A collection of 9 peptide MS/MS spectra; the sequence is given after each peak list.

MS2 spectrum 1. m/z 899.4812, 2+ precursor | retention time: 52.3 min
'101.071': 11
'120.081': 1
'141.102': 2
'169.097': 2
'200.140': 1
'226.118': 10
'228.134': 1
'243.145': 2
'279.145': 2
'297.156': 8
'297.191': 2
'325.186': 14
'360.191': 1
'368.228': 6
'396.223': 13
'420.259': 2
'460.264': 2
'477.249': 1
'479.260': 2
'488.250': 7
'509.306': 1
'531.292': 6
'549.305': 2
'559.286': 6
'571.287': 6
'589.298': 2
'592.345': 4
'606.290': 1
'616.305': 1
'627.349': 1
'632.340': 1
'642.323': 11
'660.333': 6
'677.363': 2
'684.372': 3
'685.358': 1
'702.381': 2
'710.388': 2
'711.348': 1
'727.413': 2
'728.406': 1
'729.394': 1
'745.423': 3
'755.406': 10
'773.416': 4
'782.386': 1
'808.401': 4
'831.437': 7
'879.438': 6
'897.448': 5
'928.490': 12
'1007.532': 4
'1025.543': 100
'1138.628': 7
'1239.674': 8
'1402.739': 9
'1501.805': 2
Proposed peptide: APQVYTIPPPKEQMAK (high, 99%)
PTMs: none; Elemental formula: C82H132N20O23S; Theoretical neutral mass: 1796.9495 Da; Observed mass: 1796.948 Da
Ion assignments:
y4 477.249
y5 606.290
y7 831.437
y8 928.490
y9 1025.543
y10 1138.628
y11 1239.674
y12 1402.739
y13 1501.805
b2 169.097
b3 297.156
b4 396.223
b5 559.286
b6 660.333
b7 773.416
y2-H2O 200.140
y9-H2O 1007.532
b3-H2O 279.145
b6-H2O 642.323
b7-H2O 755.406
a2 141.102
a4 368.228
a5 531.292
a6 632.340
a7 745.423
int PQ 226.118
int QV 228.134
int PQV 325.186
int PPPK 420.259
int PQVY 488.250
int PPPKE 549.305
int PQVYT 589.298
int PPPKEQ 677.363
int PQVYTI 702.381
int PPKEQM 711.348
immonium Q 101.071

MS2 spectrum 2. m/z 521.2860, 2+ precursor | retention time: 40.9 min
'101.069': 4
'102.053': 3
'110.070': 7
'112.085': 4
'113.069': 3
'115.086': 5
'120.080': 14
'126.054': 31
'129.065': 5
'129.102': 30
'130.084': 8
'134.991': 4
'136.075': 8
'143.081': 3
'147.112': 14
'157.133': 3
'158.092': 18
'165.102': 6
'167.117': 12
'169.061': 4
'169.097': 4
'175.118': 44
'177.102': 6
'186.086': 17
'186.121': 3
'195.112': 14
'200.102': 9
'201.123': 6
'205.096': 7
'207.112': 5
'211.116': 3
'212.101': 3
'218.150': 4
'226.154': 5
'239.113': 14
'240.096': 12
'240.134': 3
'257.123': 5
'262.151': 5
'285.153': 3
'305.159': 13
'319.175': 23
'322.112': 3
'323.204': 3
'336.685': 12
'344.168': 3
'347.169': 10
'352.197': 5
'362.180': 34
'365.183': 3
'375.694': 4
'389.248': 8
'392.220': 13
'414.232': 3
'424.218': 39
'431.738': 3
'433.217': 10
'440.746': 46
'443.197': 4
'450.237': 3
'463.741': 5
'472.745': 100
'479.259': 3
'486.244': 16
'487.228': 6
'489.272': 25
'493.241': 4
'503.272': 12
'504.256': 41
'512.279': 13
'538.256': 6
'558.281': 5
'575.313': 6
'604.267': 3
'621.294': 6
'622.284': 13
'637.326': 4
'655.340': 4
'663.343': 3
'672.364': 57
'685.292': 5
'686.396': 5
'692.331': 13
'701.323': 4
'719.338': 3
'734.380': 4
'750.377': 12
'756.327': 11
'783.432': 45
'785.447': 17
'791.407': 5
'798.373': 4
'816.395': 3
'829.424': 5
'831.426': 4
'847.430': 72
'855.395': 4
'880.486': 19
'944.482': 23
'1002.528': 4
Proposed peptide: QQLPADITR (high, 99%)
PTMs: none; Elemental formula: C44H76N14O15; Theoretical neutral mass: 1040.5615 Da; Protein match: Nicotinate-nucleotide pyrophosphorylase [carboxylating] (VC_2422, Q9KPE6); Protein's organism: Vibrio cholerae; Observed mass: 1040.557 Da
Ion assignments:
y1 175.118
y3 389.248
y5 575.313
y6 672.364
y6(2+) 336.685
y7 785.447
b2 257.123
y1-NH3 158.092
y5-NH3 558.281
y6-NH3 655.340
b2-H2O 239.113
b2-NH3 240.096
b3-H2O 352.197
b4-NH3 450.237
a1 101.069
p-H2O(2+) 512.279
immonium R-NH3 112.085

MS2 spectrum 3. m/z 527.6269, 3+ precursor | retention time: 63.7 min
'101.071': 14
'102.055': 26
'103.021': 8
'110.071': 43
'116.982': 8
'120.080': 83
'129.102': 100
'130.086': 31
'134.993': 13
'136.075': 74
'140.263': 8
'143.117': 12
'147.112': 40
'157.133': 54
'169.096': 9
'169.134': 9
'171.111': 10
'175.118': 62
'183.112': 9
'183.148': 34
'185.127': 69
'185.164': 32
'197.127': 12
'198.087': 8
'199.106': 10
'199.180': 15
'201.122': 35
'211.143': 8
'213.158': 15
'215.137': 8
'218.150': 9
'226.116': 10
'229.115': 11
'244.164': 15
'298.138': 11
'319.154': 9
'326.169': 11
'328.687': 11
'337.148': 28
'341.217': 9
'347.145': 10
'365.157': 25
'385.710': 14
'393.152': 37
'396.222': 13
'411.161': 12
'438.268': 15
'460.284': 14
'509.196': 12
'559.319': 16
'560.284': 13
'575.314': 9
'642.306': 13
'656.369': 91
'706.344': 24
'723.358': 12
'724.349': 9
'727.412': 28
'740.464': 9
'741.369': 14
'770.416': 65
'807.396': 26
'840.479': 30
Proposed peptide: QTSPVEVIAPGVIDR (fairly high, 90%)
PTMs: none; Elemental formula: C69H117N19O23; Theoretical neutral mass: 1579.8570 Da; Protein match: ATP synthase subunit alpha (atpA, Q9KNH3); Protein's organism: Vibrio cholerae; Observed mass: 1579.859 Da
Ion assignments:
y1 175.118
y5 559.319
y6 656.369
y6(2+) 328.687
y7 727.412
y8 840.479
b6 642.306
b7 741.369
b7-H2O 723.358
b7-NH3 724.349
a1 101.071
immonium E 102.055

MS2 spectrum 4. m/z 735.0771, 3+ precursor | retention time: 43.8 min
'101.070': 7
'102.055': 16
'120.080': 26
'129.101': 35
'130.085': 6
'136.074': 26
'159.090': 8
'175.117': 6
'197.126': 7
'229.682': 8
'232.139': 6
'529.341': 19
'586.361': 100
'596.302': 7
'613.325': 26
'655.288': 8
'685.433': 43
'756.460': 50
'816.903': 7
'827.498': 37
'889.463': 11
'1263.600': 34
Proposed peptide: LGTGANVYLSSAELAAVGAILGR (fairly high, 90%)
PTMs: none; Elemental formula: C97H163N27O31; Theoretical neutral mass: 2202.2008 Da; Protein match: Aconitate hydratase B (VC_0604, Q9KUB8); Protein's organism: Vibrio cholerae; Observed mass: 2202.209 Da
Ion assignments:
y1 175.117
y2 232.139
y5 529.341
y6 586.361
y7 685.433
y8 756.460
y9 827.498
b7 613.325
b9 889.463
b13 1263.600
b7-NH3 596.302
immonium E 102.055
immonium Y 136.074

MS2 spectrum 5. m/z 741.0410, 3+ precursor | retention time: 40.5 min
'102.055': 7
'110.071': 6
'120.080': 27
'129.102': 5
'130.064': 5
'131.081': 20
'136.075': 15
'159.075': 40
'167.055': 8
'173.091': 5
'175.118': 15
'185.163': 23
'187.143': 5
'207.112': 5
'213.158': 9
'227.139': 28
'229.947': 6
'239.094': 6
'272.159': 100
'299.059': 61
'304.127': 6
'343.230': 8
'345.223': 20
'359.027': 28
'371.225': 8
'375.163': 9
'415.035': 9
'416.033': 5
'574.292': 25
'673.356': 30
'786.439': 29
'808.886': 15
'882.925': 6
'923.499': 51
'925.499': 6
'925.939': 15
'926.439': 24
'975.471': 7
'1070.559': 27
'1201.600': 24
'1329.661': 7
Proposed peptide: SALVSFSAEQMFHLVNDVAR (high, 99%)
PTMs: none; Elemental formula: C98H153N27O30S; Theoretical neutral mass: 2220.0997 Da; Protein match: Ribosome association toxin RatA (ratA, P0C6Q0); Protein's organism: Vibrio cholerae; Observed mass: 2220.101 Da
Ion assignments:
y1 175.118
y3 345.223
y5 574.292
y6 673.356
y7 786.439
y8 923.499
y9 1070.559
y10 1201.600
y11 1329.661
y14(2+) 808.886
y16(2+) 925.939
y17(2+) 975.471
b2 159.075
b3 272.159
b4 371.225
a2 131.081
a4 343.230
int LV-CO 185.163
int LV 213.158
immonium E 102.055
immonium H 110.071
immonium F 120.080
y16(2+) iso1 926.439

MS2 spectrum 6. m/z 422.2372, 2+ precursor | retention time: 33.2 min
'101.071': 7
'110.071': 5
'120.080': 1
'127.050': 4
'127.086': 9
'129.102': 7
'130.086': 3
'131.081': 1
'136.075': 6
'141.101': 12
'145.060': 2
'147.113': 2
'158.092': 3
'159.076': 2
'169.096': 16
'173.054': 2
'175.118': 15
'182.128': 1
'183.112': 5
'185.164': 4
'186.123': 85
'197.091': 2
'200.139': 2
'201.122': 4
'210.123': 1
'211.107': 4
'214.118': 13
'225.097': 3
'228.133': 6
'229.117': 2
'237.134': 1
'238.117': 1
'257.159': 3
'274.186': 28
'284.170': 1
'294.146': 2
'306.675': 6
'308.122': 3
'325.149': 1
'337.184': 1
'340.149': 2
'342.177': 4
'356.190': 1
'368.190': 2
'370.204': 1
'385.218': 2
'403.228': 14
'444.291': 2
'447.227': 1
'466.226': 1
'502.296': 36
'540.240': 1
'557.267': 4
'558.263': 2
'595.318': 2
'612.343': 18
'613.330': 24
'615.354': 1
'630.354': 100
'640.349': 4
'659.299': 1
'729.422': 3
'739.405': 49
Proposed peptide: NVQVEVR (high, 99%)
PTMs: none; Elemental formula: C35H62N12O12; Theoretical neutral mass: 842.4610 Da; Protein match: Translation initiation factor IF-2 (infB, Q9KU80); Protein's organism: Vibrio cholerae; Observed mass: 842.460 Da
Ion assignments:
y1 175.118
y2 274.186
y3 403.228
y4 502.296
y5 630.354
y6 729.422
b2 214.118
b3 342.177
y1-NH3 158.092
y2-NH3 257.159
y3-H2O 385.218
y5-H2O 612.343
y5-NH3 613.330
y5-H2O(2+) 306.675
b2-NH3 197.091
b3-NH3 325.149
a2 186.123
int VQ-CO 200.139
int VE-CO 201.122
int VE-H2O 211.107
int VQ 228.133
int VE 229.117
immonium Q 101.071

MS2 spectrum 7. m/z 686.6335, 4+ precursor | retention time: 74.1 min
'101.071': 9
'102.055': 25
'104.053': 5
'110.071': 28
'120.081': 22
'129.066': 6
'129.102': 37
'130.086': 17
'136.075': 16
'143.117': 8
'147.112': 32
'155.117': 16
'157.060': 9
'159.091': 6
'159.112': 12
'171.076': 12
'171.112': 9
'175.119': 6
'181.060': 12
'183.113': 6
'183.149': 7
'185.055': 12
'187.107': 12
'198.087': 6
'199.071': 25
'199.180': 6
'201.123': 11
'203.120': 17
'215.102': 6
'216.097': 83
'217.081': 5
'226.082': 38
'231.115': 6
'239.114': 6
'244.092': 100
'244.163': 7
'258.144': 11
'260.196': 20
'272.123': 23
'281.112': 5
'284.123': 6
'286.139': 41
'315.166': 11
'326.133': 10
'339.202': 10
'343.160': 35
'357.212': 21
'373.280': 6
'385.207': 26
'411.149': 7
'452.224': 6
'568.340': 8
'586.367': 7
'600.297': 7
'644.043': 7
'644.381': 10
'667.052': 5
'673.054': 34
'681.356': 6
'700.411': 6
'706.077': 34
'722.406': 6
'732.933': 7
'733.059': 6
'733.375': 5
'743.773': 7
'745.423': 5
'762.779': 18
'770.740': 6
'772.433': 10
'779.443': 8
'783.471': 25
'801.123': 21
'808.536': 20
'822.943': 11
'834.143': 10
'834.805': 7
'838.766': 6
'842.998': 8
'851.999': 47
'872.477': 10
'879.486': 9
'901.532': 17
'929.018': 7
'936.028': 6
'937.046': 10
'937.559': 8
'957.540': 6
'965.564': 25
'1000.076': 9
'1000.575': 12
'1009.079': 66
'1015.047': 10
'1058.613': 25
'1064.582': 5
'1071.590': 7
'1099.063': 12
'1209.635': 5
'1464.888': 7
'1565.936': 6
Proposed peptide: NEVDGLVSGAVHTTANTIRPPLQIIK (high, 99%)
PTMs: none; Elemental formula: C120H203N35O38; Theoretical neutral mass: 2742.5028 Da; Protein match: Phosphate acetyltransferase (pta, Q9KT08); Protein's organism: Vibrio cholerae; Observed mass: 2742.505 Da
Ion assignments:
y1 147.112
y2 260.196
y3 373.280
y13 1464.888
y14 1565.936
y14(2+) 783.471
y15(2+) 851.999
y15(3+) 568.340
y16(2+) 901.532
y17(2+) 937.046
y18(2+) 965.564
y18(3+) 644.043
y19(2+) 1009.079
y19(3+) 673.054
y20(2+) 1058.613
y20(3+) 706.077
y21(3+) 743.773
y22(3+) 762.779
y23(3+) 801.123
y24(3+) 834.143
b2 244.092
b3 343.160
y1-H2O 129.102
y1-NH3 130.086
y15-H2O(2+) 842.998
y19-H2O(2+) 1000.076
y19-NH3(2+) 1000.575
b2-H2O 226.082
b3-NH3 326.133
a2 216.097
a3 315.166
int GA 129.066
int GL-CO 143.117
int VS-CO 159.112
int GL 171.112
int VS 187.107
int VD 215.102
int HT 239.114
int VDG 272.123
int DGL 286.139
int PLQ 339.202
int GLVS 357.212
int VDGL 385.207
immonium Q 101.071
immonium E 102.055
immonium H 110.071
y18(3+) iso1 644.381

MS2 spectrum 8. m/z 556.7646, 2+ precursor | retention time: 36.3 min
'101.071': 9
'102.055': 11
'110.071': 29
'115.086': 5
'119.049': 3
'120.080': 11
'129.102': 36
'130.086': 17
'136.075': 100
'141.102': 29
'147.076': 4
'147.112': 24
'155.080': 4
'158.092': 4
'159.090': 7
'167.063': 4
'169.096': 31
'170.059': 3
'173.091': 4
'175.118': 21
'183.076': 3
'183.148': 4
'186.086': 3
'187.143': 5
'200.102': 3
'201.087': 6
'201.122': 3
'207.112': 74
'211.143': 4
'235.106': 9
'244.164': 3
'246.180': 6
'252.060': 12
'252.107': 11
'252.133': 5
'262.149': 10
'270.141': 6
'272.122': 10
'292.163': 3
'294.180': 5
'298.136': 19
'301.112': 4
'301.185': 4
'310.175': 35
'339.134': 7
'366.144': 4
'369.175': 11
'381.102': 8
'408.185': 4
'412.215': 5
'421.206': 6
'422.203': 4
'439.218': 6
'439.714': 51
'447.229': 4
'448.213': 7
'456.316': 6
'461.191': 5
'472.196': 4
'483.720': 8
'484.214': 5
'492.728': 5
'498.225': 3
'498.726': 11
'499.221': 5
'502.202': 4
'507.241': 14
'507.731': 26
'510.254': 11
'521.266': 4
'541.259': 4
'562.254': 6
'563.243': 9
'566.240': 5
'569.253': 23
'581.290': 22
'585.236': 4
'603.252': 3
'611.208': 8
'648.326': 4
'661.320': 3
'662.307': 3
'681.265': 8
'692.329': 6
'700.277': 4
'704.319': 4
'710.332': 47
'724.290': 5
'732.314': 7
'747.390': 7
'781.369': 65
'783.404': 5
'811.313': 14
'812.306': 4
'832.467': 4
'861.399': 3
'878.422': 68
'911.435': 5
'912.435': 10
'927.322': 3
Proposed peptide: AYPAEAAEYK (high, 99%)
PTMs: none; Elemental formula: C51H73N11O17; Theoretical neutral mass: 1111.5186 Da; Observed mass: 1111.515 Da
Ion assignments:
y1 147.112
y2 310.175
y3 439.218
y4 510.254
y5 581.290
y6 710.332
y7 781.369
y8 878.422
y8(2+) 439.714
b2 235.106
y1-H2O 129.102
y1-NH3 130.086
y2-H2O 292.163
y3-H2O 421.206
y8-NH3 861.399
a2 207.112
int PA-CO 141.102
int PA 169.096
int AE-CO 173.091
int AE-H2O 183.076
int AE 201.087
int AEA 272.122
int PAE 298.136
int PAEA 369.175
int PAEAAE 569.253
immonium E 102.055
immonium Y 136.075

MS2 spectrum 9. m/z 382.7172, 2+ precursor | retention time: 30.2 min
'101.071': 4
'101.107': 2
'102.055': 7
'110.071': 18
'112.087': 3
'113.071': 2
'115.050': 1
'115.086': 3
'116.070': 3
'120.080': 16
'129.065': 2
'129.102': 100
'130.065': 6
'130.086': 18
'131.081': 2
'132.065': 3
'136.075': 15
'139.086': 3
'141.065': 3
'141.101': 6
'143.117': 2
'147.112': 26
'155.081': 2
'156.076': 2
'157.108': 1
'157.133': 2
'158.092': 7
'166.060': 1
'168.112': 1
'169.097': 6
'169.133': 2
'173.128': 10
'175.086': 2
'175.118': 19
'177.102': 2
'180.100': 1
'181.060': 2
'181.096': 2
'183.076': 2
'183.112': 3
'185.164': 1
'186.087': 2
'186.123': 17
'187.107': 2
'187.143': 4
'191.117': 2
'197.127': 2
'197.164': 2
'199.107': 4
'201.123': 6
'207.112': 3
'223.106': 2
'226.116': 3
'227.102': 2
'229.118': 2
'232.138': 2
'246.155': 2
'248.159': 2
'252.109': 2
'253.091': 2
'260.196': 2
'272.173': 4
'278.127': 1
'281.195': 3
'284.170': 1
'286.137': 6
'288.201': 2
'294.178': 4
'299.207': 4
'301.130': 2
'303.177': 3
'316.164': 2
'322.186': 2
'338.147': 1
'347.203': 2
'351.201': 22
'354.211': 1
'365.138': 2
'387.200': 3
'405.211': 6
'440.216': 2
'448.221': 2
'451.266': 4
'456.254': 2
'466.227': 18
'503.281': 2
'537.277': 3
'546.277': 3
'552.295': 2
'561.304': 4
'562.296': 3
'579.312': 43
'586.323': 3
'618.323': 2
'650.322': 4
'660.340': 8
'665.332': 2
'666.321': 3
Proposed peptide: GKIDGFK (high, 99%)
PTMs: none; Elemental formula: C35H57N9O10; Theoretical neutral mass: 763.4228 Da; Protein match: Fatty acid oxidation complex subunit alpha (fadB, Q9KNI1); Protein's organism: Vibrio cholerae; Observed mass: 763.420 Da
Ion assignments:
y1 147.112
y2 294.178
y3 351.201
y4 466.227
y5 579.312
y6(2+) 354.211
b2 186.123
b3 299.207
b6 618.323
y1-H2O 129.102
y1-NH3 130.086
y4-H2O 448.221
y5-H2O 561.304
b2-H2O 168.112
b2-NH3 169.097
b3-H2O 281.195
b4-NH3(2+) 199.107
int IDG 286.137
immonium K 101.107
immonium F 120.080

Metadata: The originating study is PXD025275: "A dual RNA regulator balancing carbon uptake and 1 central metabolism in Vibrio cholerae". Material from Vibrio cholerae O1 biovar El Tor str. N16961 was analysed. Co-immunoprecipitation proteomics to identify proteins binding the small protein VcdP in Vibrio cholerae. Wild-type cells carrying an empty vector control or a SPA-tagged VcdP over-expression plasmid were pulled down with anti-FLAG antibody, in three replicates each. Anti-FLAG co-immunoprecipitation from mid-log LB cultures; SP3 cleanup, reduction, alkylation, trypsin digestion; nanoLC on Acclaim PepMap C18 (50 cm) coupled to Q Exactive Plus; Proteome Discoverer SequestHT search. Sample details: material: cell lysate immunoprecipitate; genotype: wild type with SPA-tagged vcdP over-expression plasmid; treatment: anti-FLAG pull-down; medium: LB; time: mid-log phase. Digestion protease: trypsin. Precursors were fragmented using HCD; instrument: Q Exactive Plus.